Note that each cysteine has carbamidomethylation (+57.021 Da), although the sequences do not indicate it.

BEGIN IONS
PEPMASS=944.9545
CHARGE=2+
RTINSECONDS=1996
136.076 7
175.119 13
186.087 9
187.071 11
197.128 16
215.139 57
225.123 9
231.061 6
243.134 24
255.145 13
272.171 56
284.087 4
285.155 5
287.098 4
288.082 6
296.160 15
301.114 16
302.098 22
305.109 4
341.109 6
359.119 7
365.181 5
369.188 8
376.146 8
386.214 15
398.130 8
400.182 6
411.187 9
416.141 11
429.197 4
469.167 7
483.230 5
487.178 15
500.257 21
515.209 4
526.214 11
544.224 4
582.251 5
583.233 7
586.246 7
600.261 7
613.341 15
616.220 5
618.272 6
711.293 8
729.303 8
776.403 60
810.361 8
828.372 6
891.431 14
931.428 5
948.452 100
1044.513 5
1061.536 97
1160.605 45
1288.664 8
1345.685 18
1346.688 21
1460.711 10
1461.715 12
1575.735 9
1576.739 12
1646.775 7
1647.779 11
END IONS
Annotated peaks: [(175.12, "y1 +R"), (272.17, "y2 +P"), (386.21, "y3 +N"), (500.26, "y4 +N"), (613.34, "y5 +L"), (776.40, "y6 +Y"), (891.43, "y7 +D"), (948.45, "y8 +G"), (1061.54, "y9 +L"), (1160.61, "y10 +V"), (1288.66, "y11 +Q"), (1345.69, "y12 +G"), (1460.71, "y13 +D"), (1575.74, "y14 +D"), (1646.78, "y15 +A"), (243.13, "b2 +EI"), (429.20, "b4 +AD"), (544.22, "b5 +D"), (729.30, "b7 +GQ"), (828.37, "b8 +V"), (255.15, "y2-NH3"), (369.19, "y3-NH3"), (483.23, "y4-NH3"), (931.43, "y8-NH3"), (1044.51, "y9-NH3"), (225.12, "b2-H2O"), (296.16, "b3-H2O"), (411.19, "b4-H2O"), (526.21, "b5-H2O"), (583.23, "b6-H2O"), (711.29, "b7-H2O"), (810.36, "b8-H2O"), (215.14, "a2"), (186.09, "int(GQ)"), (187.07, "int(AD)"), (231.06, "int(DD)"), (285.16, "int(GQV)"), (288.08, "int(DDG)"), (301.11, "int(DGQ)"), (302.10, "int(ADD)"), (359.12, "int(ADDG)"), (400.18, "int(DGQV)"), (416.14, "int(DDGQ)"), (136.08, "immonium Y"), (1346.69, "y12 13C"), (1461.72, "y13 13C"), (1576.74, "y14 13C"), (1647.78, "y15 13C")]
ID: EIADDGQVLGDYLNNPR
Confidence in the match: 0.99
PTMs: none
Formula: C80H125N23O30
Calculated monoisotopic mass: 1887.8963 Da
Mass error: -1.0 ppm
Explained intensity: 88%
Backbone bonds with an ion: 15 of 16
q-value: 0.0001
Organism: Acetivibrio thermocellus
Precursor neutral mass: 1887.894 Da
Order not shown by the fragments: E1-I2

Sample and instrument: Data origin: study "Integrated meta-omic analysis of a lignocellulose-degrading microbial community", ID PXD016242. Sample conditions: organism: SEM1b microbial consortium (Ruminiclostridium thermocellum, Coprothermobacter proteolyticus, Methanothermobacter thermautotrophicus and others); material: cells from culture; medium: spruce cellulose medium; time: 13 h. Digestion was done with trypsin. Instrument: Q Exactive (fragmentation by HCD).